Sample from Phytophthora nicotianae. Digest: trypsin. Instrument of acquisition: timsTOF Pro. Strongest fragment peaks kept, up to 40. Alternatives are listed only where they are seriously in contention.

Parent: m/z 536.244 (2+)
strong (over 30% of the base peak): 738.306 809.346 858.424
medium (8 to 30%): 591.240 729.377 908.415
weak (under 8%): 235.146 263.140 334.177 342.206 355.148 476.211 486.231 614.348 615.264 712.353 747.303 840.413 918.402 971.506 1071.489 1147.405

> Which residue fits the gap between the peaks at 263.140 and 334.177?
The two peaks differ by 71.037; this matches alanine (A), residue mass 71.037.

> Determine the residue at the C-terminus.
Arginine (R)

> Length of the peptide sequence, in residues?
The peptide has 9 residues.

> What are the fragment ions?
* 235.15 = a2
* 263.14 = b2
* 334.18 = b3
* 476.21 = y4
* 591.24 = y5
* 738.31 = y6
* 809.35 = y7
* 908.42 = y8

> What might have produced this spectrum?
YVAFDEDGR 0.99
Looks chimeric with: VIEDQLEPK (2+), giving b3 342.21, y6 729.38, y7 858.42, y8 971.51